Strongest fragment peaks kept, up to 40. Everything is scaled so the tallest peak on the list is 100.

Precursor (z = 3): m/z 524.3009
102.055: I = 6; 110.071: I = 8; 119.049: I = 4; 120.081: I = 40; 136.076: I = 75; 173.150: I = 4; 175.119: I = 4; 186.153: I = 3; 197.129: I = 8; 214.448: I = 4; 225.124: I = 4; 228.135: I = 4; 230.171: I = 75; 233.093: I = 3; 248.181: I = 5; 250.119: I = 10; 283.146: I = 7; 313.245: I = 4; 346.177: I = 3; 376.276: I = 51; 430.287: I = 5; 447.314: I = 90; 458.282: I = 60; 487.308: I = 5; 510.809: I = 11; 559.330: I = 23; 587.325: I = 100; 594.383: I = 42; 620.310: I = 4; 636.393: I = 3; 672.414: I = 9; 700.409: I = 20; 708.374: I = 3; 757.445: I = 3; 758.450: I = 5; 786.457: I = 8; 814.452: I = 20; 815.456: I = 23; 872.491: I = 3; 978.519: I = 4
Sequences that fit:
1. (+229.16)-K(+100.02)ELNYFAK(+229.16), probability 0.90
Mods: a TMT 6/10/11-plex tag on the N-terminus, succinylation on K1 and a TMT 6/10/11-plex tag on K8 | Formula: C68[13C]8H117N13[15N]2O20 | Theoretical neutral mass: 1569.8808 Da | Mass error: +0.0 ppm | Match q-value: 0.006 | Protein: Phosphoglycerate kinase 1 (PGK1, P00558) | Measured neutral mass: 1569.881 Da | Order taken from the database: none
Annotated peaks: Imm-E at 102.06; Imm-F at 120.08; Imm-Y at 136.08; int LN at 228.14; whole tag at 230.17; y1 at 376.28; a1 at 430.29; y2 at 447.31; b1 at 458.28; a2 at 559.33; b2 at 587.33; y3 at 594.38; a3 at 672.41; b3 at 700.41; y4 at 757.45; a4 at 786.46; b4 at 814.45

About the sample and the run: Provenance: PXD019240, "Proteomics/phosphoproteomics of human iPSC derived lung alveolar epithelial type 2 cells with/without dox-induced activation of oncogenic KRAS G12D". The sample originates from Homo sapiens. The sample: strain: iPSC line with NKX2-1 GFP and SFTPC tdTomato reporters; material: iPSC-derived alveolar epithelial type 2 cells; genotype: doxycycline-inducible KRAS G12D in AAVS1; extract: whole proteome; tmt mix: doxycycline vs vehicle. Digested with trypsin. Source instrument: Q Exactive HF-X. Where isotope peaks gave a fragment's charge, it was converted to its singly charged m/z.